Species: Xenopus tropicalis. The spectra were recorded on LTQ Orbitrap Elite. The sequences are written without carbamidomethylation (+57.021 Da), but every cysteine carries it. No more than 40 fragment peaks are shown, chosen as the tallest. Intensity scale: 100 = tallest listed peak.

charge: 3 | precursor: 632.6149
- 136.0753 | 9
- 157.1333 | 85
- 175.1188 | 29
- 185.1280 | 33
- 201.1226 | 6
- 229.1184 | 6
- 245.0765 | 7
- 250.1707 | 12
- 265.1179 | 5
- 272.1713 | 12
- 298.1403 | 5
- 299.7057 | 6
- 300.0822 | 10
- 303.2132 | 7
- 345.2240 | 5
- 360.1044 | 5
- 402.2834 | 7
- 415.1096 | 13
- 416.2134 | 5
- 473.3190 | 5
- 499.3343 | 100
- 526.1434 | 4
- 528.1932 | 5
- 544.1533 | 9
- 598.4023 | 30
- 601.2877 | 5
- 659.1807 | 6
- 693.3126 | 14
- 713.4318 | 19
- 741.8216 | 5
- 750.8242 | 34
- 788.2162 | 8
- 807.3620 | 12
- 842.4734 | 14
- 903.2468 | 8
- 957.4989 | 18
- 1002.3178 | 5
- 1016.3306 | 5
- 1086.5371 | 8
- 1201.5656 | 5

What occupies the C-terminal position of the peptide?
R, that is, arginine.

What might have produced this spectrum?
AIIDS(ph)DDEDEDVPVKR
Estimated confidence: 0.99
Alternatives: none

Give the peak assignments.
157.13	a2
175.12	y1
185.13	b2
201.12	int. ID-CO
229.12	int. ID
245.08	int. DE
250.17	y4^2
299.71	y5^2
303.21	y2
360.10	int. DDE
402.28	y3
499.33	y4
598.40	y5
601.29	y10^2
693.31	y12-H3PO4^2
713.43	y6
750.82	y13-H3PO4^2
807.36	y14-H3PO4^2
842.47	y7
957.50	y8
1086.54	y9
1201.57	y10

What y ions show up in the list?
y1, y2, y3, y4, y5, y6, y7, y8, y9 and y10.

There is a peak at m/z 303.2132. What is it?
mz=303.2132; ion=y2; description=the last 2 residues (KR), charge 1+

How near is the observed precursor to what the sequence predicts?
Error in ppm: +1.7 (calculated m/z 632.6139).